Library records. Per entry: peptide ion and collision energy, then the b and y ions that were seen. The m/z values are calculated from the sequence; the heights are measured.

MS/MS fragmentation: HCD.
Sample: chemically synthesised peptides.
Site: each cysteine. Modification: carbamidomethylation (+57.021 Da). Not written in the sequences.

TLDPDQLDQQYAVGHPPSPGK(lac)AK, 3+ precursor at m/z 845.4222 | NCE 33
147.113=100% y1
215.139=38% b2
218.150=29% y2
330.166=15% b3
418.266=31% y3
475.287=25% y4
876.439=12% y16^2
1047.558=41% y10
1317.596=18% b11

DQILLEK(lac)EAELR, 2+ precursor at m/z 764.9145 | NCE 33
175.119=15% y1
244.093=100% b2
288.203=12% y2
357.177=42% b3
417.246=6% y3
470.261=12% b4
488.283=12% y4
530.288=1% y8^2
583.345=3% b5
617.325=14% y5
817.441=29% y6
946.484=51% y7
1059.568=71% y8
1172.652=66% y9
1285.736=19% y10

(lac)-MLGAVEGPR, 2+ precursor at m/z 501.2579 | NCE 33
175.119=48% y1
204.069=11% b1
272.172=5% y2
317.153=15% b2
329.193=28% y3
374.174=23% b3
445.212=4% b4
458.236=19% y4
557.304=24% y5
628.341=17% y6
685.363=100% y7
798.447=21% y8

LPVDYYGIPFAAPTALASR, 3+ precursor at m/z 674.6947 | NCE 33
175.119=12% y1
211.144=3% b2
262.151=2% y2
333.188=5% y3
358.208=21% y7^2
425.239=4% b4
429.246=2% y9^2
446.272=8% y4
517.309=17% y5
551.306=2% y11^2
588.303=4% b5
618.357=18% y6
715.410=100% y7
751.366=3% b6
786.447=24% y8
808.388=26% b7
857.484=28% y9
921.472=39% b8
1004.552=12% y10
1101.605=10% y11
1165.593=3% b10

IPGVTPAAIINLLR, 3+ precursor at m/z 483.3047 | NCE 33
175.119=36% y1
211.144=38% b2
288.203=32% y2
401.287=28% y3
468.282=29% b5
515.330=75% y4
628.414=100% y5
707.409=20% b8
741.498=32% y6

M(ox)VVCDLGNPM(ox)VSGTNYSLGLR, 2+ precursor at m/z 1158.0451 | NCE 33
175.119=100% y1
288.203=10% y2
345.224=17% y3
791.343=28% b7
822.447=10% y7
905.386=20% b8

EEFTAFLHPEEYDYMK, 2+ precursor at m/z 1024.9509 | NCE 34
147.113=49% y1
259.092=45% b2
278.153=28% y2
406.161=15% b3
441.217=19% y3
507.209=10% b4
556.244=6% y4
578.246=15% b5
606.255=5% y9^2
719.307=13% y5
725.314=15% b6
736.332=15% y11^2
838.398=14% b7
848.349=14% y6
975.457=20% b8
977.392=8% y7
1074.445=100% y8
1211.504=27% y9
1324.588=12% y10
1542.693=8% y12
1608.685=14% b13

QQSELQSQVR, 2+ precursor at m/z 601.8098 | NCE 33
175.119=60% y1
257.124=11% b2
274.187=9% y2
402.246=14% y3
489.278=64% y4
617.337=71% y5
730.421=78% y6
859.463=27% y7
946.495=100% y8
1074.554=6% y9

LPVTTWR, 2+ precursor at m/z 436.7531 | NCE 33
175.119=19% y1
211.144=9% b2
361.198=5% y2
380.211=24% y6^2
462.246=22% y3
563.294=100% y4
662.362=69% y5
759.415=36% y6